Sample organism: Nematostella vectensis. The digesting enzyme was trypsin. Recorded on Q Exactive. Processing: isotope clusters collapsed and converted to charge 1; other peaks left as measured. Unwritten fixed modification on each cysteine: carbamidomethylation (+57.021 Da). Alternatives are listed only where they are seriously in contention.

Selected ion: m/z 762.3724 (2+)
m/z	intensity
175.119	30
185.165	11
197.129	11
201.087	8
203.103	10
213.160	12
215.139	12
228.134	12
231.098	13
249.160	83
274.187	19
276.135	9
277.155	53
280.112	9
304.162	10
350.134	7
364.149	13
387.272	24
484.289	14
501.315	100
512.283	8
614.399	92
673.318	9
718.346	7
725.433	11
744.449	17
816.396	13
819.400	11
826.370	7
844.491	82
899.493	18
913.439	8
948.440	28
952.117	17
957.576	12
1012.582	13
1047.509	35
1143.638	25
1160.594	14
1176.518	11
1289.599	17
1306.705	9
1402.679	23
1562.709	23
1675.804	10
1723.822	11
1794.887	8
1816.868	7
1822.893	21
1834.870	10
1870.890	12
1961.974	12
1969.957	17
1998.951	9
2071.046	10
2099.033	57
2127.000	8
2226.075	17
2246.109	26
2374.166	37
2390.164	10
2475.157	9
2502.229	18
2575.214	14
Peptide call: EAYIVETWIDER - probable, 90%
Precursor error: -0.1 ppm
Protein: Spectrin beta chain (NEMVEDRAFT_v1g165235, A7S1C0)
Residues: 830-841
Peak identities: 175.12 = y1, 304.16 = y2, 718.35 = y5, 819.40 = y6, 948.44 = y7, 1047.51 = y8, 1160.59 = y9, 201.09 = b2, 364.15 = b3